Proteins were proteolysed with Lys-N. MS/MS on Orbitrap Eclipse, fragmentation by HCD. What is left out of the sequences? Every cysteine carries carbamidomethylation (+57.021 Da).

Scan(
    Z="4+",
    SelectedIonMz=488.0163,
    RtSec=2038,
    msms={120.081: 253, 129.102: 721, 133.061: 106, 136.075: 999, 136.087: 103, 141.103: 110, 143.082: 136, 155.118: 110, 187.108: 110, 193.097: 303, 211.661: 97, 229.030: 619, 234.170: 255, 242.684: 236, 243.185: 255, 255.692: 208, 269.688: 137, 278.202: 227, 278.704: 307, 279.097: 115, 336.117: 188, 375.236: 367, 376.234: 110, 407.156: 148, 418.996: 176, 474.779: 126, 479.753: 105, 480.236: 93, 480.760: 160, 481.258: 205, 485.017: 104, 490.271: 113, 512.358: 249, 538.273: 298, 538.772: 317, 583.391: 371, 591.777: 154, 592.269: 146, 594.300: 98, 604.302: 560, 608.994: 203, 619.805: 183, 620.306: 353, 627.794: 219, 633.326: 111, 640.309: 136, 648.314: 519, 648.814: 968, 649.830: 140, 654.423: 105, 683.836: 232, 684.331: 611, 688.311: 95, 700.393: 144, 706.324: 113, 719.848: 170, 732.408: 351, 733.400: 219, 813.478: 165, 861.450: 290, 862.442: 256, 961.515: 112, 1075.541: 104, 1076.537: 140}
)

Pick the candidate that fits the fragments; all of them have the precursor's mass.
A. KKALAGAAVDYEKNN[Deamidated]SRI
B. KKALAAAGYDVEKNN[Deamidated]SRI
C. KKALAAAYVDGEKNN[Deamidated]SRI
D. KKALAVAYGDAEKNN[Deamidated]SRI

B, namely KKALAAAGYDVEKNN[Deamidated]SRI.

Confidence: 0.95
Peak assignments: 129.102: b2^2+ | 136.075: immonium Y | 375.236: y3 | 407.156: internal-AGYD | 480.760: y8^2+ | 490.271: y4 | 512.358: b5 | 538.273: y9^2+ | 538.772: y9^2+ 13C | 583.391: b6 | 604.302: y5 | 619.805: y10^2+ | 648.314: y11^2+ | 654.423: b7 | 683.836: y12^2+ | 732.408: y6 | 861.450: y7 | 1075.541: y9 | 1076.537: y9 13C